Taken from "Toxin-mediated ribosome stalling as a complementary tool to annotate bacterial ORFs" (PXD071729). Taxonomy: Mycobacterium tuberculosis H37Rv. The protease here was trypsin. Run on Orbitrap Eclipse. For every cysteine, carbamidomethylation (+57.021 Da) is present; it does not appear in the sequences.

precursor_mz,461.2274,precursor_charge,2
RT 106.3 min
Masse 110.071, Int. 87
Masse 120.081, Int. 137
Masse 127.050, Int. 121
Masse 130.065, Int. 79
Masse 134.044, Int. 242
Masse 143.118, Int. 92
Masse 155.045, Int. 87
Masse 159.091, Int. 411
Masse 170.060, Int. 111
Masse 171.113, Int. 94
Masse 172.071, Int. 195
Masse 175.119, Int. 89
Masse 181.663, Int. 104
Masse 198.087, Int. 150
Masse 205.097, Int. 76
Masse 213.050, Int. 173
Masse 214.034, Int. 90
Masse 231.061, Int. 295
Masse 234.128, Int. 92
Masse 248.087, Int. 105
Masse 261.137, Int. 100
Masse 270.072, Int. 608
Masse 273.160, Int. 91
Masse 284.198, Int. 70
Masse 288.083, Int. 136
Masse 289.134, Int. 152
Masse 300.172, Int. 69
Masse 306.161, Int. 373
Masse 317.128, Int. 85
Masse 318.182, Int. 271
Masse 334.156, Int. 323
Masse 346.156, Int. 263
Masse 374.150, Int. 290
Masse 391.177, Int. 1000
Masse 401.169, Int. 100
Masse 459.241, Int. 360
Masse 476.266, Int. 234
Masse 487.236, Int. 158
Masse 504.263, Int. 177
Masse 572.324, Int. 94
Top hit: WFGLLGND 0.99
Modifications: none | Chemical formula: C44H60N10O12 | Mass error: +1.1 ppm | Share of listed intensity explained: 56% | Backbone bonds with an ion: 5 of 7 | Species: Mycobacterium tuberculosis | Measured neutral mass: 920.440 Da
Peak annotations: 120.081 (imm(F)), 134.044 (y1), 143.118 (internal-GL-CO), 159.091 (imm(W)), 171.113 (internal-GL), 172.071 (internal-GN), 205.097 (internal-FG), 231.061 (y2-NH3), 248.087 (y2), 284.198 (internal-GLL), 288.083 (y3-NH3), 306.161 (a2), 318.182 (internal-FGL), 334.156 (b2), 391.177 (b3), 401.169 (y4-NH3), 476.266 (a4), 504.263 (b4)